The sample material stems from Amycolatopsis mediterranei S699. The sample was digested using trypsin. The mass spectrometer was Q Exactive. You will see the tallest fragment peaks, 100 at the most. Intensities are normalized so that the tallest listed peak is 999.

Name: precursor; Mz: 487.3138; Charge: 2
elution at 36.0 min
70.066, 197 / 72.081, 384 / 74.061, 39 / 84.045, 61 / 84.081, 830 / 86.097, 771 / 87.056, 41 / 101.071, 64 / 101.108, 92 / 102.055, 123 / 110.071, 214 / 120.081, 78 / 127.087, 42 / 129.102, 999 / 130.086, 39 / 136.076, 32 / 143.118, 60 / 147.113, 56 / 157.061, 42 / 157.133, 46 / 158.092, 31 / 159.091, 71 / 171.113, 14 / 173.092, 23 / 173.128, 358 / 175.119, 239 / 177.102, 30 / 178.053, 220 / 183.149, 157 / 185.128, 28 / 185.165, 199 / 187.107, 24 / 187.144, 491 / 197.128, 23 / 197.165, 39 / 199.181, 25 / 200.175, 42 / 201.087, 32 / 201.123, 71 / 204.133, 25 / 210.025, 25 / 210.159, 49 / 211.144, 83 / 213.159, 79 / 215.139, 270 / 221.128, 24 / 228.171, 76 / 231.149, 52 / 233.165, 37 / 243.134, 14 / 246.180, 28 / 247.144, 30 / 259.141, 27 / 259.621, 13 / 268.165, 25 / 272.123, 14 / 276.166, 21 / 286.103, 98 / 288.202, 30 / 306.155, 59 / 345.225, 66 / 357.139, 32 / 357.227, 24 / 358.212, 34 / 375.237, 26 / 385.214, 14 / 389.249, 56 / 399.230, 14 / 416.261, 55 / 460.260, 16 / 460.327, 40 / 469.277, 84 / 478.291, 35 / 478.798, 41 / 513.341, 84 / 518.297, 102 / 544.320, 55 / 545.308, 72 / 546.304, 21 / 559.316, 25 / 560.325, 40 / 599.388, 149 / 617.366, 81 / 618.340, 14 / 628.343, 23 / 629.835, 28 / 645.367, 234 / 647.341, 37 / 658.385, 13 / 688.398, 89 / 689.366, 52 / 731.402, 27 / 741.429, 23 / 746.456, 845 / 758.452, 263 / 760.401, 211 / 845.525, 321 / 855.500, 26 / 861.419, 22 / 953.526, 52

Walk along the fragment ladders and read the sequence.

Precursor m/z = 487.3138, charge = 2+, neutral mass = 972.613 Da.

Reading from the C-terminal end, the y series starts at water plus a proton (19.018):
y1 175.119: +156.101 = R
y2 276.166: +101.047 = T
y3 389.249: +113.083 = L/I
y5 599.388: +210.139 = possibly L/I + P (order not shown)
y6 746.456: +147.068 = F
y7 845.525: +99.069 = V
Gap between the last y ion and the whole peptide (MH+): 128.10 = K

For the b series, read from the N-terminus and start from a proton (1.007):
b2 228.171: +227.164 = possibly K + V (order not shown)
b3 375.237: +147.066 = F

Result: KVF(210.139 Da)LTR, incomplete where a mass is shown. Mass does not tell L from I, so L stands for either.

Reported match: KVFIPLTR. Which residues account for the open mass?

IP accounts for the 210.139 gap (calc. 210.137).
Its calculated mass is 972.612 Da, and the precursor gives 972.613.

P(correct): 0.99
Annotation:
70.066	immonium P
72.081	immonium V
74.061	immonium T
84.081	immonium K-NH3
86.097	immonium L/I
101.108	a(1)
120.081	immonium F
158.092	y(1)-NH3
175.119	y(1)
200.175	a(2)
210.159	b(2)-H2O
211.144	b(2)-NH3
228.171	b(2)
259.141	y(2)-NH3
276.166	y(2)
357.227	b(3)-H2O
358.212	b(3)-NH3
375.237	b(3)
389.249	y(3)
469.277	y(4)-NH3
478.798	precursor-NH3^2
599.388	y(5)
746.456	y(6)
845.525	y(7)
Probable co-eluting peptide: TLITQQLR (2+, m/z 486.80): b(2) 215.139, y(2) 288.202, y(3) 416.261, y(4) 544.320, y(5) 645.367, y(6) 758.452